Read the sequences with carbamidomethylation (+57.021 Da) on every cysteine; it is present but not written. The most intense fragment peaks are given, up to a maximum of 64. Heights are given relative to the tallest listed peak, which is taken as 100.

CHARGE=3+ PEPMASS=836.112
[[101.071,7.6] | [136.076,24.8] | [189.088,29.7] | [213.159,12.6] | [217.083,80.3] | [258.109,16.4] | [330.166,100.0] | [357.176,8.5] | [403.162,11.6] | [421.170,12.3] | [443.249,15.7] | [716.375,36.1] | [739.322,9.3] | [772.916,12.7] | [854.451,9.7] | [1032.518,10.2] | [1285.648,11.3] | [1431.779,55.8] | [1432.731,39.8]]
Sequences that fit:
* SELLVEQYLPLTEEELEK(+8.01)EAK(+8.01), probable
Modifications: a heavy SILAC label on K18 and a heavy SILAC label on K21 | Molecular formula: C99[13C]12H180N20[15N]4O40 | Monoisotopic mass: 2505.3073 Da | Observed mass: 2505.314 Da
Annotated peaks: 101.071 is imm(Q) | 136.076 is imm(Y) | 189.088 is a_2 | 213.159 is internal-LV | 217.083 is b_2 | 258.109 is internal-EQ | 330.166 is b_3 | 357.176 is internal-VEQ | 403.162 is internal-EQY-H2O | 421.170 is internal-EQY | 443.249 is b_4 | 716.375 is y_12²⁺ | 772.916 is y_13²⁺ | 854.451 is y_14²⁺ | 1431.779 is y_12

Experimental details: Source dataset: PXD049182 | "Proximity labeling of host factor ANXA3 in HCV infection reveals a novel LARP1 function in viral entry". The sample: organism: Homo sapiens; hepatitis C virus; strain: Huh7.5; material: cell lysate streptavidin pull-down; extract: biotinylated proteins, streptavidin enrichment, in-gel trypsin digest. The proteins underwent trypsin digestion. Run on Q Exactive, fragmented with HCD.